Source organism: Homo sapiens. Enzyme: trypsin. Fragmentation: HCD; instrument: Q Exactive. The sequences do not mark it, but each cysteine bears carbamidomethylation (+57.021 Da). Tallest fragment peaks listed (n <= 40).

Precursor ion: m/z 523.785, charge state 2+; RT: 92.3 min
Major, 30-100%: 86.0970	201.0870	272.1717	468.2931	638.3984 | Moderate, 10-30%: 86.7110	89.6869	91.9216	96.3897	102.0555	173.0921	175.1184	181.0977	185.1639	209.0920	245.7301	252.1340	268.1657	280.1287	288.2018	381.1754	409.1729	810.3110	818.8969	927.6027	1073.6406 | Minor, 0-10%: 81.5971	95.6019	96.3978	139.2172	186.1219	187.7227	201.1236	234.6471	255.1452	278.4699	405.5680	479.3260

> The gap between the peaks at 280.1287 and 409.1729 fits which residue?
The gap comes to 129.0442. The residue that fits is glutamate (E), residue mass 129.0426.

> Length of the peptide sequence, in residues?
It has 10 residues.

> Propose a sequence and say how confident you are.
[-17.0265]-QPAELGPVPR
Probability: 0.99
Not ruled out: nothing close

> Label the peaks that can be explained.
- 86.0970: Imm-L/I
- 102.0555: Imm-E
- 173.0921: internal-AE-CO
- 175.1184: y1
- 181.0977: a2
- 201.0870: internal-AE
- 209.0920: b2
- 252.1340: a3
- 255.1452: y2-NH3
- 268.1657: internal-LGP
- 272.1717: y2
- 280.1287: b3
- 381.1754: a4
- 409.1729: b4
- 468.2931: y4
- 638.3984: y6